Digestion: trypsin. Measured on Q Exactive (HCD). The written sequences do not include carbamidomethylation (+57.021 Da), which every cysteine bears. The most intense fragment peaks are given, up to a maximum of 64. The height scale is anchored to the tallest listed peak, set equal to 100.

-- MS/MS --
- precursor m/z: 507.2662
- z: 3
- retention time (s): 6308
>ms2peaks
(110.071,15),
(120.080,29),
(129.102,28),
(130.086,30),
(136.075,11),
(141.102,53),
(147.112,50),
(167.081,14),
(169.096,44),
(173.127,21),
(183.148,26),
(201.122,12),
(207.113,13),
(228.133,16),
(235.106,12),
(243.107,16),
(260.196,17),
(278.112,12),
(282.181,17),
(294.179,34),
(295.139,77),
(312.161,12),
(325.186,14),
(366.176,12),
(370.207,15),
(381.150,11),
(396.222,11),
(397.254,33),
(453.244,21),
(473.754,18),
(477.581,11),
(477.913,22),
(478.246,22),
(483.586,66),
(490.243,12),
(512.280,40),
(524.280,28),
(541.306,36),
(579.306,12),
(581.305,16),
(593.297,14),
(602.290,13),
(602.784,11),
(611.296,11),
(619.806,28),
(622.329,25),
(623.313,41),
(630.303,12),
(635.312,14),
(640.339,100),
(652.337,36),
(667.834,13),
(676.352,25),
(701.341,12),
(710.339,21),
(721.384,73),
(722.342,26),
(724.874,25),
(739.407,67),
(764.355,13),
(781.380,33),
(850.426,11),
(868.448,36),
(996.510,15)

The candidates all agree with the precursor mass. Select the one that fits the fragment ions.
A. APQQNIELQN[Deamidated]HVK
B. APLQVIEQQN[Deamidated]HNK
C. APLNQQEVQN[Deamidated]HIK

APLNQQEVQN[Deamidated]HIK, option C. How many b and y ions does each candidate match? 9 for A, 6 for B and 18 for C.

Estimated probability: 99%
Ions assigned: {"110.071": "imm H", "129.102": "y1-H2O", "130.086": "y1-NH3", "141.102": "a2", "147.112": "y1", "169.096": "b2", "228.133": "int. LN", "243.107": "int. NQ", "260.196": "y2", "282.181": "b3", "312.161": "y5-NH3^2", "325.186": "int. PLN", "366.176": "int. N[Deamidated]HI", "370.207": "y6^2", "381.150": "int. QN[Deamidated]H", "396.222": "b4", "397.254": "y3", "453.244": "int. PLNQ", "483.586": "y12^3", "490.243": "y8-NH3^2", "512.280": "y4", "524.280": "b5", "581.305": "int. PLNQQ", "611.296": "y10-NH3^2", "619.806": "y10^2", "623.313": "y5-NH3", "635.312": "b6-NH3", "640.339": "y5", "652.337": "b6", "667.834": "y11-NH3^2", "676.352": "y11^2", "710.339": "int. PLNQQE", "724.874": "y12^2", "739.407": "y6", "764.355": "b7-NH3", "781.380": "b7", "868.448": "y7", "996.510": "y8"}